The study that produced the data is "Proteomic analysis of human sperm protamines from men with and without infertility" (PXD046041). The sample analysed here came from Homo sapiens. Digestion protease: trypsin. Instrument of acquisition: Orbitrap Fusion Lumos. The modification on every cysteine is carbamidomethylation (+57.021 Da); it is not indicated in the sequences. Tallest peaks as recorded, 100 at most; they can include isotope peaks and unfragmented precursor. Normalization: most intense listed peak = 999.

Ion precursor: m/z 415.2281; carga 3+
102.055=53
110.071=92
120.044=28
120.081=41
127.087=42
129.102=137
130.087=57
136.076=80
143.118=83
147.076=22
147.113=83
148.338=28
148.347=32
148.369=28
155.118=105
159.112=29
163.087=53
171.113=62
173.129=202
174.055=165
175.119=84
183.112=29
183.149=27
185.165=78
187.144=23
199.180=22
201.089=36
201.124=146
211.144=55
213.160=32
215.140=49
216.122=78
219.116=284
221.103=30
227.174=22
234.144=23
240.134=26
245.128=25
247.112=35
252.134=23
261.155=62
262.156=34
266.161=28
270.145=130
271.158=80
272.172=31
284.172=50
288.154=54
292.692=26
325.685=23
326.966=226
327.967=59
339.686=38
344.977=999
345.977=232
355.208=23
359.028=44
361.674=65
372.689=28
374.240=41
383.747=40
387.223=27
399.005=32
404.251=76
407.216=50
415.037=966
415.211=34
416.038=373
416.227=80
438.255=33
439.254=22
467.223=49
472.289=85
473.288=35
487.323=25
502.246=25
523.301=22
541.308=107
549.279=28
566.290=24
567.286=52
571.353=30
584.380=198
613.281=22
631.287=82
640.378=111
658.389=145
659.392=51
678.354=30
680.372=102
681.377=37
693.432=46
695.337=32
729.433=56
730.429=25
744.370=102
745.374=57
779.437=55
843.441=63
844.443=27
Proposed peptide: LSSLVIQ[Deamidated]M[Oxidation]AHK (99%)
Elemental formula: C54H94N14O17S; Calculated monoisotopic mass: 1242.6642 Da; Explained intensity: 20%; Bond coverage: 9 of 10; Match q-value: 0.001; From protein: A-kinase anchor protein 4 (AKAP4, Q5JQC9); Protein positions: 224-234; Species: Homo sapiens; Stretches of unproven order: L1-S2
Peaks accounted for: y1 (147.11); y2 (284.17); y3 (355.21); y4 (502.25); y5 (631.29); y6 (744.37); y6^2 (372.69); y7 (843.44); b2 (201.12); b3 (288.15); y1-H2O (129.10); y1-NH3 (130.09); y2-H2O (266.16); y5-CH4SO (567.29); y6-CH4SO (680.37); y7-CH4SO (779.44); b2-H2O (183.11); b3-H2O (270.15); a2 (173.13); imm H (110.07); y6-CH4SO iso1 (681.38); y6 iso1 (745.37); y7 iso1 (844.44)